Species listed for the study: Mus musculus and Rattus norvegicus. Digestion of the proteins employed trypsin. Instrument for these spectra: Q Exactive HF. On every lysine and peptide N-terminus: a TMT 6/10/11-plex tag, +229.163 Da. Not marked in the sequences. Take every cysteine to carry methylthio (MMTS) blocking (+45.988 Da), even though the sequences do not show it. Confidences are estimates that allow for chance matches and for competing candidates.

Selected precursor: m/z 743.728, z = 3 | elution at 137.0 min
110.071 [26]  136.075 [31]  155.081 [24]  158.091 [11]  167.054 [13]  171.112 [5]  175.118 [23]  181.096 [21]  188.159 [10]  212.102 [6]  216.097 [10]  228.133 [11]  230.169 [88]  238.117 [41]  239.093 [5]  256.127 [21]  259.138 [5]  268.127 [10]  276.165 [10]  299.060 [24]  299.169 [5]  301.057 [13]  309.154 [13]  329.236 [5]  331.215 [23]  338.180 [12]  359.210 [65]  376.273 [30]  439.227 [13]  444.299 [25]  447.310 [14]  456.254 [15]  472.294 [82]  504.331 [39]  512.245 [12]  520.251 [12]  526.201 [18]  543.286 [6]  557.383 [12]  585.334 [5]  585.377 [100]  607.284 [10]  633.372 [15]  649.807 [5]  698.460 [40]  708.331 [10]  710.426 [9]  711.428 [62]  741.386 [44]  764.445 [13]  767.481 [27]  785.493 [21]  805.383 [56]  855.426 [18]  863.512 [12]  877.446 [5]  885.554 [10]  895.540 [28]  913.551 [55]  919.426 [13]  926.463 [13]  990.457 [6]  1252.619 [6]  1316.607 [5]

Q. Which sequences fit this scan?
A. ELLLSQPGTAANPTSPM[Oxidation]TR
Match probability: 99%

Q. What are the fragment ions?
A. y1 (175.118), y2 (276.165), y3++ (212.102), y4 (520.251), y5 (607.284), y6 (708.331), y7 (805.383), y8 (919.426), y9 (990.457), y13 (1316.607), b1 (359.210), b2 (472.294), b3 (585.377), b4 (698.460), b5 (785.493), b6 (913.551), y1-NH3 (158.091), y2-NH3 (259.138), y4-CH4SO (456.254), y5-CH4SO (543.286), y7-CH4SO (741.386), y8-CH4SO (855.426), y9-CH4SO (926.463), y13-CH4SO (1252.619), y13-H2O++ (649.807), b5-H2O (767.481), b6-H2O (895.540), a1 (331.215), a2 (444.299), a3 (557.383), a6 (885.554), internal PG (155.081), internal SQ (216.097), internal PGT-H2O (238.117), internal PGT (256.127), internal PGTAAN (512.245), intact tag (230.169)

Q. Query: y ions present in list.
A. y1, y2, y3, y4, y5, y6, y7, y8, y9 and y13.

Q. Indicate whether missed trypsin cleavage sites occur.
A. None.